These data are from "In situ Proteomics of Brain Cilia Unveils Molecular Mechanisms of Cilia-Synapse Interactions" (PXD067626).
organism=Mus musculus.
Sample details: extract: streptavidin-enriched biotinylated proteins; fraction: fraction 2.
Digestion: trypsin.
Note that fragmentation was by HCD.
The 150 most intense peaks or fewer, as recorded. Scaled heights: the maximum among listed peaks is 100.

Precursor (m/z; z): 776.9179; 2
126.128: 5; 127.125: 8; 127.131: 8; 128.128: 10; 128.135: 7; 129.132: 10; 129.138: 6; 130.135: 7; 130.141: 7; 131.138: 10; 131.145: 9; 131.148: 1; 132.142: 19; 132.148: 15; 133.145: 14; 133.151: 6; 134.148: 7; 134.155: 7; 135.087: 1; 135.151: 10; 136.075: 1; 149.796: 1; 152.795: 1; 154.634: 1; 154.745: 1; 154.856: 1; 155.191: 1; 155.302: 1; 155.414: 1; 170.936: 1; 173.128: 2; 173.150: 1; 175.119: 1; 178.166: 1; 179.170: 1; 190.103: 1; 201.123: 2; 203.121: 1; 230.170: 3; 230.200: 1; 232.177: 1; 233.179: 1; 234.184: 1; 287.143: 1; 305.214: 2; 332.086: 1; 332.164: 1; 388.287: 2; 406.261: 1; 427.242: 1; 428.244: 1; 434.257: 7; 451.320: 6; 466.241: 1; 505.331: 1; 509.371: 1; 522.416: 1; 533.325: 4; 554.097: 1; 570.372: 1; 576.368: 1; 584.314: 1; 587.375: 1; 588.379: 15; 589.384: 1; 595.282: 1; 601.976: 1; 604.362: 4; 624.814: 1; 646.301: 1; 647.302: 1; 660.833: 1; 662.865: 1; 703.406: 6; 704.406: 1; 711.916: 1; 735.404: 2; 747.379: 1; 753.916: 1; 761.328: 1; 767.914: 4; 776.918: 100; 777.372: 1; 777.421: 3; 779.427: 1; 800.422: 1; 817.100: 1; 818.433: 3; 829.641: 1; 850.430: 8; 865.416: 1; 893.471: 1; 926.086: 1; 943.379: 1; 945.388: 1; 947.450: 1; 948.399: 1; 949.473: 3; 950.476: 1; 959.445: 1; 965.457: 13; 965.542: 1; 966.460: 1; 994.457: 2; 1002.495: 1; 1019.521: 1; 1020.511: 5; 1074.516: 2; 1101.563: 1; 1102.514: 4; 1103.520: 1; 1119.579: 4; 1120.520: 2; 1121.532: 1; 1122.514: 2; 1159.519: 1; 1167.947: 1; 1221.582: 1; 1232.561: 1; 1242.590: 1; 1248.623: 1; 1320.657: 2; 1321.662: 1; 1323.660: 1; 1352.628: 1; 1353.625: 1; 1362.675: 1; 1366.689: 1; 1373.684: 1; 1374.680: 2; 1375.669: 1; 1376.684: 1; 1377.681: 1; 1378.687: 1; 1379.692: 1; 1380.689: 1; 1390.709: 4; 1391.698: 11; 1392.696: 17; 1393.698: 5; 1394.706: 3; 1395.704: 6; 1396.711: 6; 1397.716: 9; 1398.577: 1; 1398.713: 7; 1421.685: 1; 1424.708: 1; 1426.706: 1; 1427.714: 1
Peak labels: 126.128: tag reporter, 127.125: tag reporter, 127.131: tag reporter, 128.128: tag reporter, 128.135: tag reporter, 129.132: tag reporter, 129.138: tag reporter, 130.135: tag reporter, 130.141: tag reporter, 131.138: tag reporter, 131.145: tag reporter, 131.148: tag reporter, 132.142: tag reporter, 132.148: tag reporter, 133.145: tag reporter, 133.151: tag reporter, 134.148: tag reporter, 134.155: tag reporter, 135.151: tag reporter, 305.214: cleaved tag, 406.261: a1, 434.257: b1, 451.320: y1, 505.331: a2, 533.325: b2, 570.372: y2-H2O, 576.368: a3, 588.379: y2, 589.384: y2 13C, 604.362: b3, 703.406: y3, 704.406: y3 13C, 735.404: b4, 767.914: p-H2O²⁺, 776.918: p²⁺, 777.421: p²⁺ 13C, 800.422: y4-H2O, 818.433: y4, 850.430: b5, 947.450: b6-H2O, 949.473: y5, 950.476: y5 13C, 965.457: b6, 966.460: b6 13C, 1002.495: y6-H2O, 1020.511: y6, 1074.516: a7, 1101.563: y7-H2O, 1102.514: b7, 1103.520: b7 13C, 1119.579: y7
Ranking: {"(tmtpro)-EVAMDDHK(tmtpro)": "99%"}
Chemical formula: C54[13C]14H111N13[15N]4O21S
Precursor error: +0.0 ppm
Cleavages seen: 7 of 7
From protein: Sodium/potassium-transporting ATPase subunit alpha-2 (Atp1a2, Q6PIE5)
Organism: Mus musculus
Neutral mass: 1551.821 Da